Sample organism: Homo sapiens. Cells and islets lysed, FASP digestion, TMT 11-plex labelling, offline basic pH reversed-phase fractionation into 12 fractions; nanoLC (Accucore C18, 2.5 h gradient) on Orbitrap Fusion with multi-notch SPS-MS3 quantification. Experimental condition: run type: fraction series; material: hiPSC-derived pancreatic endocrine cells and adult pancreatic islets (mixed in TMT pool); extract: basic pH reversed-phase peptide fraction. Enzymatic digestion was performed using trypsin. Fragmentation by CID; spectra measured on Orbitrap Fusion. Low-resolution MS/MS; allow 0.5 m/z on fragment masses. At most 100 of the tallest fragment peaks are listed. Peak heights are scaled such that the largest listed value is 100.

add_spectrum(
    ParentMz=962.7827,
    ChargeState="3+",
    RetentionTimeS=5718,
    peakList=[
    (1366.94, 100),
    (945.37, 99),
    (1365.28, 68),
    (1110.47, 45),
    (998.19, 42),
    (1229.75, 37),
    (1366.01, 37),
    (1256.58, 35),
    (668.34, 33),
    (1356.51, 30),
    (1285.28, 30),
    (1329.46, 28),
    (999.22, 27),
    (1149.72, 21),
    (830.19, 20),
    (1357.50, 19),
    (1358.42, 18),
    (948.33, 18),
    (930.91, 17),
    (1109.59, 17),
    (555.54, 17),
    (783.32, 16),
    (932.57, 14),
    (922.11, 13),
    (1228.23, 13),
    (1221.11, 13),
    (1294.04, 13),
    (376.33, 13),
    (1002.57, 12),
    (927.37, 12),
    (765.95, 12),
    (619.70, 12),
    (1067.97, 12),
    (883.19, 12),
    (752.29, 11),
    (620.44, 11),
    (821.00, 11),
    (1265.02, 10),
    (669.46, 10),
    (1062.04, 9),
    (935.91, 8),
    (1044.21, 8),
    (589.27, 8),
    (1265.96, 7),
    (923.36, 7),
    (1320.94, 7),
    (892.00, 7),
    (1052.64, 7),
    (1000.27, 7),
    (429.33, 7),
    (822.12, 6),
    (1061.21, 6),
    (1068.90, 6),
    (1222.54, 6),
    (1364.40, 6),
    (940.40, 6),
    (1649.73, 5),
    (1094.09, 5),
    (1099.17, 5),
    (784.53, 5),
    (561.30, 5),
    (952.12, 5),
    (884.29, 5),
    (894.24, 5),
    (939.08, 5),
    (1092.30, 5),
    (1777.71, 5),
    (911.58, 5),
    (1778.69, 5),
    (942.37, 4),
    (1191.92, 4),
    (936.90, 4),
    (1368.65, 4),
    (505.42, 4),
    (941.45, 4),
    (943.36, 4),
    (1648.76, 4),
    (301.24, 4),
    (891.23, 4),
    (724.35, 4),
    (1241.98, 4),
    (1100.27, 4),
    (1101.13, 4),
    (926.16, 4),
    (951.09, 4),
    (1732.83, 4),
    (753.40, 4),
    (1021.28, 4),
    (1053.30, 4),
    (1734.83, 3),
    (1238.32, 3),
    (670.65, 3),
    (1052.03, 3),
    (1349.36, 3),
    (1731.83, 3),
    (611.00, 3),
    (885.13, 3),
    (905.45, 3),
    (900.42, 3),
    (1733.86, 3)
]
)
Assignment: (tmt)-AQC(cam)YMDTEQYEEAVRDYEK(tmt) (secure)
Modifications: a TMT 6/10/11-plex tag on the N-terminus, carbamidomethylation on C3 and a TMT 6/10/11-plex tag on K19
Theoretical neutral mass: 2885.3254 Da
Precursor mass error: +0.3 ppm
Explained intensity: 47%
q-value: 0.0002
Protein's organism: Homo sapiens
Residues the ladder does not order: T7-E8, Y10-E11, A13-R15, Y17-E18
Fragment matches: 376.33 (y1), 668.34 (y3), 783.32 (y4), 1109.59 (y7), 555.54 (y7++), 619.70 (y8++), 765.95 (y10++), 830.19 (y11++), 945.37 (y13++), 1002.57 (y14++), 1067.97 (y15++), 1149.72 (y16++), 1229.75 (y17++), 1294.04 (y18++), 301.24 (b1), 429.33 (b2), 589.27 (b3), 752.29 (b4), 883.19 (b5), 998.19 (b6), 1356.51 (b9), 1648.76 (b11), 1777.71 (b12), 1052.64 (b15++), 1110.47 (b16++), 821.00 (y11-H2O++), 935.91 (y13-H2O++), 561.30 (a3), 669.46 (y3 isotope), 753.40 (b4 isotope), 884.29 (b5 isotope), 999.22 (b6 isotope), 1357.50 (b9 isotope), 1778.69 (b12 isotope)